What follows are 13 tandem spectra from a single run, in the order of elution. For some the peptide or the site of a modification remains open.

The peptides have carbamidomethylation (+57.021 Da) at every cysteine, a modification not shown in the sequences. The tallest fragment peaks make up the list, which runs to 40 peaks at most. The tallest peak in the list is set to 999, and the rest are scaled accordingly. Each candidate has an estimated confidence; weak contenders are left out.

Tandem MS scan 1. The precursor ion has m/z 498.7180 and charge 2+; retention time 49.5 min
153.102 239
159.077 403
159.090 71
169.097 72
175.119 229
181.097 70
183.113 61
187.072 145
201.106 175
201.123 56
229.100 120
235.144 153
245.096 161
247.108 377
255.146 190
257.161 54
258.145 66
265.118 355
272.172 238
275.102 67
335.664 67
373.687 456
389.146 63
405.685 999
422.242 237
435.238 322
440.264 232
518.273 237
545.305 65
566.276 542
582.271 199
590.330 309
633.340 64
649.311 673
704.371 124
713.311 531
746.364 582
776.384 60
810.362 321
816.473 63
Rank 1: GEPM[+15.9949]MYPR, moderate; else GEPMM[+15.9949]YPR, very weak
Positional isomers that this scan does not fully resolve.
Source protein: Citrate synthase (gltA, P14165); Position in protein: 182-189
Peak assignments for the first candidate: 159.077 a2; 175.119 y1; 187.072 b2; 245.096 internal PM[+15.9949]; 255.146 y2-17; 272.172 y2; 373.687 y6-64^2; 405.685 y6^2; 435.238 y3; 566.276 y4; 649.311 y5-64; 713.311 y5; 746.364 y6-64; 810.362 y6

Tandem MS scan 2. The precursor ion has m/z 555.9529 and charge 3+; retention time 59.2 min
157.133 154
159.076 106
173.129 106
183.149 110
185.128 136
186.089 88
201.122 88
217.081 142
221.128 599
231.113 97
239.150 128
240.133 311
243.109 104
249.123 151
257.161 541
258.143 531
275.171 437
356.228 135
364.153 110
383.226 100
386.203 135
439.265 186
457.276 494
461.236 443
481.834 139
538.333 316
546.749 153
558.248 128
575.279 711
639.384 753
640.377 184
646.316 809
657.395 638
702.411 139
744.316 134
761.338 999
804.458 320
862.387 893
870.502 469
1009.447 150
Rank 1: KQVTVTFTDANGEQK, very strong
Share of listed intensity explained: 87%; Source protein: Dihydrolipoyl dehydrogenase (lpdG, Q9I3D1); Position in protein: 253-267
Peak assignments: 173.129 internal VT-28; 186.089 internal AN; 201.122 internal VT; 217.081 internal TD; 221.128 internal TF-28; 231.113 internal TF-18; 239.150 b2-18; 240.133 b2-17; 243.109 internal ANG; 249.123 internal TF; 257.161 b2; 258.143 y2-17; 275.171 y2; 356.228 b3; 386.203 y3-18; 439.265 b4-18; 457.276 b4; 461.236 y4; 538.333 b5-18; 546.749 y10-18^2; 558.248 y5-17; 575.279 y5; 639.384 b6-18; 646.316 y6; 657.395 b6; 744.316 y7-17; 761.338 y7; 804.458 b7; 862.387 y8; 1009.447 y9

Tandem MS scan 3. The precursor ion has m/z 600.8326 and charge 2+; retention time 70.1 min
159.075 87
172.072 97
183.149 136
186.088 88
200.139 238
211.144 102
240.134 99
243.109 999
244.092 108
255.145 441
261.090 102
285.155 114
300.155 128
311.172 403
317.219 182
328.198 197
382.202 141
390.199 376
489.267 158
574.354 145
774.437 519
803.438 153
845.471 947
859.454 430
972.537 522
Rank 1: AGNIAAEGSIAVK, strong
Share of listed intensity explained: 43%; Source protein: Elongation factor Ts (tsf, O82851); Position in protein: 53-65
Peak assignments: 172.072 internal GN; 243.109 b3; 285.155 internal GNI; 317.219 y3; 574.354 y6; 774.437 y8; 845.471 y9
Looks chimeric with: KVLADLAVNEK (2+, m/z 600.35): 390.199 y3; 489.267 y4; 859.454 y8; 972.537 y9

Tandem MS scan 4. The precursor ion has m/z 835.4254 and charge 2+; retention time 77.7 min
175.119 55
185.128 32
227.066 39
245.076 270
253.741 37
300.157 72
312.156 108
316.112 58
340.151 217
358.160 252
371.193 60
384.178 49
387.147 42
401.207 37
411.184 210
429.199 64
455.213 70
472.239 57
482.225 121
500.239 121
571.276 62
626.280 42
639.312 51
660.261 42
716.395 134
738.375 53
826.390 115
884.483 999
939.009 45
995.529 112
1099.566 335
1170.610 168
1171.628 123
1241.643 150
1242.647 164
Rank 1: EDLAAASQPAGNGELVK, strong
Share of listed intensity explained: 80%; Source protein: Methionine--tRNA ligase (metG, Q9HYC7); Position in protein: 548-564
Peak assignments: 185.128 internal LA; 227.066 b2-18; 245.076 b2; 300.157 internal DLA; 340.151 b3-18; 358.160 b3; 371.193 internal DLAA; 411.184 b4-18; 429.199 b4; 472.239 a5; 482.225 b5-18; 500.239 b5; 571.276 b6; 716.395 y7; 884.483 y9; 995.529 y10-17; 1099.566 y11; 1170.610 y12; 1241.643 y13; 1242.647 y13 13C

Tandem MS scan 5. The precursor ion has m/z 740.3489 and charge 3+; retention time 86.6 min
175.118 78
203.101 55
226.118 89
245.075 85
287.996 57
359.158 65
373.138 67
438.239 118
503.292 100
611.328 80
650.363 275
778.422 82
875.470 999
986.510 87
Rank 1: TEQATNGAADEQQPQFSLQR, strong
Share of listed intensity explained: 91%; Source protein: Protein-export protein SecB (secB, Q9HU56); Position in protein: 2-21
Peak assignments: 175.118 y1; 203.101 a2; 226.118 internal QP; 245.075 internal DE; 359.158 b3; 438.239 y7^2; 503.292 y4; 650.363 y5; 778.422 y6; 875.470 y7; 986.510 y8-17

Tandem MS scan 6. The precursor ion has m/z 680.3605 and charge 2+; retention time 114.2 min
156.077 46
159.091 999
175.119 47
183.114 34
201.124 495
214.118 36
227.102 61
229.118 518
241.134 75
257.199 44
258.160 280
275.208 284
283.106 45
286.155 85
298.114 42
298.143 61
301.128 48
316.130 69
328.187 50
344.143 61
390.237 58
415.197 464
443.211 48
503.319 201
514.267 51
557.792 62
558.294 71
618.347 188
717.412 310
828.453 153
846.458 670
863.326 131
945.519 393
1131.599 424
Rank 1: VEWVEVDLDKK, very strong
Share of listed intensity explained: 91%; Source protein: Small ribosomal subunit protein uS4 (rpsD, O52759); Position in protein: 168-178
Peak assignments: 159.091 W immonium; 201.124 a2; 229.118 b2; 257.199 y2-18; 258.160 internal WV-28; 275.208 y2; 286.155 internal WV; 316.130 internal EW; 328.187 internal VEV; 344.143 internal EVD; 390.237 y3; 415.197 b3; 443.211 internal VEVD; 503.319 y4; 514.267 b4; 557.792 y9-17^2; 558.294 y9-17^2 13C; 618.347 y5; 717.412 y6; 828.453 y7-18; 846.458 y7; 945.519 y8; 1131.599 y9

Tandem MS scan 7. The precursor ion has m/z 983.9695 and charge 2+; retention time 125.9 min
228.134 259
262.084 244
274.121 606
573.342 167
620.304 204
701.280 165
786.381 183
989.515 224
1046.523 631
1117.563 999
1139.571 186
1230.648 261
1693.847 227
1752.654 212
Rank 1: ICCTTTIAGGQAICEALK, strong
Share of listed intensity explained: 74%; Source protein: Carbamoyl phosphate synthase large chain (carB, P38100); Position in protein: 1037-1054
Peak assignments: 262.084 internal CT; 274.121 b2; 620.304 y5; 989.515 y9; 1046.523 y10; 1117.563 y11; 1230.648 y12; 1693.847 y16

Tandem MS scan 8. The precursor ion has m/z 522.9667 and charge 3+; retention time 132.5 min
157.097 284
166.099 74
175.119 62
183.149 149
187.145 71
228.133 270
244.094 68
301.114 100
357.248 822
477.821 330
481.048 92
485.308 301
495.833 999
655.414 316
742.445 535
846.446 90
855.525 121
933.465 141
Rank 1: GVAAGDQLISGIGAPIK, strong
Share of listed intensity explained: 58%; Source protein: Large ribosomal subunit protein uL2 (rplB, Q9HWD8); Position in protein: 109-125
Peak assignments: 157.097 b2; 228.133 b3; 244.094 internal DQ; 301.114 internal GDQ; 357.248 y3; 485.308 y5; 655.414 y7; 742.445 y8; 855.525 y9

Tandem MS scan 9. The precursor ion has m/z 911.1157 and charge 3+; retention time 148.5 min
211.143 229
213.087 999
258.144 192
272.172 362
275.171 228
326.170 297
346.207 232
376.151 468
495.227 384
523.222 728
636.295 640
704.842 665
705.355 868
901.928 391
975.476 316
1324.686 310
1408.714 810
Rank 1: LPDYFITADSVTPAQHMDIQAAAQK, strong
Share of listed intensity explained: 63%; Source protein: Vitamin B12-dependent ribonucleotide reductase (nrdJa, Q9HT76); Position in protein: 607-631
Peak assignments: 211.143 b2; 213.087 internal PD; 258.144 y2-17; 275.171 y2; 326.170 b3; 346.207 y3; 376.151 internal PDY; 636.295 b5; 704.842 y13^2; 975.476 y9; 1408.714 y13

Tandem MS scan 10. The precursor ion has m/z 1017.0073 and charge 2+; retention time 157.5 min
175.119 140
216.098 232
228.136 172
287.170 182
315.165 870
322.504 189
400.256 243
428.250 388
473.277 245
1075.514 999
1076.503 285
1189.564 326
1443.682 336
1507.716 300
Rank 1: SGAVLVGM[+15.9949]LNPFDNENIAR, strong
Share of listed intensity explained: 77%; Source protein: NAD(P) transhydrogenase subunit alpha part 1 (pntAA, Q14T74); Position in protein: 85-103
Peak assignments: 175.119 y1; 216.098 b3; 228.136 internal LN; 287.170 a4; 315.165 b4; 400.256 a5; 428.250 b5; 473.277 y4; 1075.514 y9; 1189.564 y10

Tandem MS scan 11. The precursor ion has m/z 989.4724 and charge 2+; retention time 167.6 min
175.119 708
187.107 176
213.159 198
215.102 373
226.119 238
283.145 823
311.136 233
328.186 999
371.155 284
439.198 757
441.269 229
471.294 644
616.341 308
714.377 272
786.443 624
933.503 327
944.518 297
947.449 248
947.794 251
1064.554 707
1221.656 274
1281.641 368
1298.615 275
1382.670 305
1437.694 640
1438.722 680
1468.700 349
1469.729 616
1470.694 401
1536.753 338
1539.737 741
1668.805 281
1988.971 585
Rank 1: FYQASTSEMFGLIQAER, very strong
Share of listed intensity explained: 38%; Source protein: GDP-mannose 4,6-dehydratase (gmd, Q51366); Position in protein: 121-137
Peak assignments: 175.119 y1; 283.145 a2; 311.136 b2; 439.198 b3; 616.341 y5; 786.443 y7; 933.503 y8; 1064.554 y9; 1468.700 y13; 1539.737 y14

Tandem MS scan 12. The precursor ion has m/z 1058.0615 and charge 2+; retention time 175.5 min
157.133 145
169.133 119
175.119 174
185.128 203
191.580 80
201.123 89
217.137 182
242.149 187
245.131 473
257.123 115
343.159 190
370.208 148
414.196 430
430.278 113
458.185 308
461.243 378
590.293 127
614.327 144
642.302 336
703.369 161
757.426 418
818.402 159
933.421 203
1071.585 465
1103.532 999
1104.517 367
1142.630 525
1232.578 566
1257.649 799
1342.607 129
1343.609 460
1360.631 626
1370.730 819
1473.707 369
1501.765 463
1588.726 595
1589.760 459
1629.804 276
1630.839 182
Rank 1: LMLQQMIDASQVNVNGVVR, strong
Share of listed intensity explained: 36%; Source protein: Argininosuccinate synthase (argG, Q9HY84); Position in protein: 326-344
Peak assignments: 175.119 y1; 217.137 a2; 245.131 b2; 370.208 internal LQQ; 430.278 y4; 614.327 b5; 757.426 y7; 1071.585 y10; 1142.630 y11; 1257.649 y12; 1370.730 y13; 1501.765 y14
Looks chimeric with: ALNDLDIQEGLDDLEGSAAR (2+, m/z 1058.01): 185.128 b2; 414.196 b4; 461.243 y5; 642.302 b6; 703.369 y7; 818.402 y8; 933.421 y9; 1103.532 y11; 1232.578 y12; 1360.631 y13; 1473.707 y14

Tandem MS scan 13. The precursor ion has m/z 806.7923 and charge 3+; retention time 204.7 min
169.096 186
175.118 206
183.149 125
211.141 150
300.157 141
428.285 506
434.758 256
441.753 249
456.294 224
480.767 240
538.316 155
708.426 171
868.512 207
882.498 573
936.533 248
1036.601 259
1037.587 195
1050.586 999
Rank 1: GVPLVLDAVIDYLPAPSEIPAIR, weak
Peak assignments: 169.096 internal PA; 175.118 y1; 183.149 internal PL-28; 211.141 internal PL; 441.753 y8^2; 456.294 y4; 882.498 y8; 1050.586 y10

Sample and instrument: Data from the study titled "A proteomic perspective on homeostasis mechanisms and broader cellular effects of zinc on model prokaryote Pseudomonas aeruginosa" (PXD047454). Sample origin: Pseudomonas aeruginosa PAO1. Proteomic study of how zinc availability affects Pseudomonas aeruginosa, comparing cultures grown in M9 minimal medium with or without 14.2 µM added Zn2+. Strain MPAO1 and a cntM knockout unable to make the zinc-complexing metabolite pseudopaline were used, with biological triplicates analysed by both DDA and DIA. Recorded for this sample: material: cells; medium: M9 minimal medium; time: 16 h (mid-log phase). For digestion, trypsin was used. Source instrument: Q Exactive.